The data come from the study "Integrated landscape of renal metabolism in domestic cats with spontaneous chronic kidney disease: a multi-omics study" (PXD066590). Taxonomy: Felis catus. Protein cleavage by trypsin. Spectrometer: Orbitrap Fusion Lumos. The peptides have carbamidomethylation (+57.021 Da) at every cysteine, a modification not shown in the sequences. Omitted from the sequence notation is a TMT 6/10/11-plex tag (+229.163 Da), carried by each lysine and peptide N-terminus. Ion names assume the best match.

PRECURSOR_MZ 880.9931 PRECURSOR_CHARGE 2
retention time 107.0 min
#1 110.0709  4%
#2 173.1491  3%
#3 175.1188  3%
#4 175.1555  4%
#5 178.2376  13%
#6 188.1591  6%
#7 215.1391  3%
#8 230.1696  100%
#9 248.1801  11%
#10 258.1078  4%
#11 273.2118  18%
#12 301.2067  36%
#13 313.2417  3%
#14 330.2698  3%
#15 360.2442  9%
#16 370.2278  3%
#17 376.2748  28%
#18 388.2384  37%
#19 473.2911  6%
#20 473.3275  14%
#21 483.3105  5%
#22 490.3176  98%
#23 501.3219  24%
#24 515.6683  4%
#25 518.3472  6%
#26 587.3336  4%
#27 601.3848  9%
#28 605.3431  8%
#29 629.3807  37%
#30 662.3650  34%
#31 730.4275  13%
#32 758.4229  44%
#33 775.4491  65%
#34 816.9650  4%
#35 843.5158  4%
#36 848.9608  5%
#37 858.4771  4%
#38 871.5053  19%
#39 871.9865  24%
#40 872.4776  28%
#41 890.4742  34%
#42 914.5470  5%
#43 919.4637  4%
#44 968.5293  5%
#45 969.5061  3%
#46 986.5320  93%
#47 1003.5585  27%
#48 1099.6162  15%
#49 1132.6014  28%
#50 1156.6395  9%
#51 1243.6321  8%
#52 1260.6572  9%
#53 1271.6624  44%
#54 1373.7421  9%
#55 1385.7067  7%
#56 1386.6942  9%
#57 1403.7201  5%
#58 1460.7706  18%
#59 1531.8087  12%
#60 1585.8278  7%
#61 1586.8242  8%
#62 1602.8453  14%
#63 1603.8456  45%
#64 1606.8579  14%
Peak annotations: 376.2748 (y1 +K); 490.3176 (y2 +N); 605.3431 (y3 +D); 662.3650 (y4 +G); 775.4491 (y5 +L); 890.4742 (y6 +D); 1003.5585 (y7 +L); 1132.6014 (y8 +E); 1260.6572 (y9 +Q); 1373.7421 (y10 +L); 1460.7706 (y11 +S); 301.2067 (b1 +A); 388.2384 (b2 +S); 501.3219 (b3 +L); 629.3807 (b4 +Q); 758.4229 (b5 +E); 871.5053 (b6 +L); 986.5320 (b7 +D); 1099.6162 (b8 +L); 1156.6395 (b9 +G); 1271.6624 (b10 +D); 1385.7067 (b11 +N); 473.2911 (y2-NH3); 587.3336 (y3-H2O); 1243.6321 (y9-NH3); 370.2278 (b2-H2O); 483.3105 (b3-H2O); 968.5293 (b7-H2O); 969.5061 (b7-NH3); 273.2118 (a1); 360.2442 (a2); 473.3275 (a3); 601.3848 (a4); 730.4275 (a5); 843.5158 (a6); 871.9865 (precursor-H2O 2+); 872.4776 (precursor-NH3 2+); 258.1078 (int QE); 230.1696 (tag ion)
Best hit: ASLQELDLGDNK
Confidence in the match: high
Modifications: only the fixed ones; Chemical formula: C70[13C]8H131N17[15N]2O26; Calculated mass: 1759.9722 Da; Cleavages seen: 11 of 11